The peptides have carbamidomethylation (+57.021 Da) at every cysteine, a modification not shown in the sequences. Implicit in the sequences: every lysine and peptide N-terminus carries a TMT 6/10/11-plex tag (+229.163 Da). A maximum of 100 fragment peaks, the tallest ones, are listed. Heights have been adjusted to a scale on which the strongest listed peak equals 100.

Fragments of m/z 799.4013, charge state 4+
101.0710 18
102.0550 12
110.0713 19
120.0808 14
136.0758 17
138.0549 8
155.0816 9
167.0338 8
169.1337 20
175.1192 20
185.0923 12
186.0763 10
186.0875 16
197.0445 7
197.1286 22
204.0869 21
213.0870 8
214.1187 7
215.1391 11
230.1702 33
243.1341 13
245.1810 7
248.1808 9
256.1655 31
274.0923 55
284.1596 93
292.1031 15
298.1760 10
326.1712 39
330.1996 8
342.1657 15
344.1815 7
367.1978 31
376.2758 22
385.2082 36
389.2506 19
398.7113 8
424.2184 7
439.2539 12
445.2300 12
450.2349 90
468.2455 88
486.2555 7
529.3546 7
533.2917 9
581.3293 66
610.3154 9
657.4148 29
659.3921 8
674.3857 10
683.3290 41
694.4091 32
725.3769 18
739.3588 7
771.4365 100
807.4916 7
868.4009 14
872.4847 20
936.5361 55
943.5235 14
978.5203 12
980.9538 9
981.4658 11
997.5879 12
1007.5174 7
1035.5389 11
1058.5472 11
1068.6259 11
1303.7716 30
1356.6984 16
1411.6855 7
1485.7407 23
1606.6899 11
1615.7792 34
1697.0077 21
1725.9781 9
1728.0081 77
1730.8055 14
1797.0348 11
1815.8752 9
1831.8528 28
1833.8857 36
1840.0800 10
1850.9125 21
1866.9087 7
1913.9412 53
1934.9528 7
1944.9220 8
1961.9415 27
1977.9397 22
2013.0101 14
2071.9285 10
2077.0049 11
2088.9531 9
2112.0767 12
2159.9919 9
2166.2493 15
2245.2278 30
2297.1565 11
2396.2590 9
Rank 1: HVDLLEVAQETDGFSGSDLKEMCR
Estimated confidence: high
Close rivals: -
Molecular formula: C130[13C]8H222N34[15N]2O46S2
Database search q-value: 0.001
Protein match: Outer mitochondrial transmembrane helix translocase (ATAD1, Q8NBU5)
Taxon: Homo sapiens
Observed mass: 3193.576 Da
Identified fragments: b3 = 581.33 | b6 = 936.54 | y12 = 1615.78 | intact tag = 230.17 | b4 = 694.41 | y14 = 1831.85 | y1 = 175.12 | imm. H = 110.07 | imm. Q = 101.07 | b21-NH3²⁺ = 1356.70 | imm. F = 120.08 | y13 = 1730.81 | imm. E = 102.06 | y16-NH3 = 2071.93 | y17 = 2159.99 | y6²⁺ = 533.29 | y16 = 2088.95 | y15²⁺ = 980.95 | b5 = 807.49 | y10 = 1411.69

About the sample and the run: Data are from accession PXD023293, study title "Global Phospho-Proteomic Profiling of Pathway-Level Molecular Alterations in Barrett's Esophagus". Species sampled: Homo sapiens. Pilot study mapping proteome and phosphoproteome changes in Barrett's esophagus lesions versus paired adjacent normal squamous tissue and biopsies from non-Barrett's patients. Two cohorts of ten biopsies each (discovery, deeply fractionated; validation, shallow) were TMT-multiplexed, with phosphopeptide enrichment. The protease here was trypsin. Spectra from Q Exactive HF-X. Peaks come from MaxQuant's processed lists, in which most multiply charged fragments are given as 1+.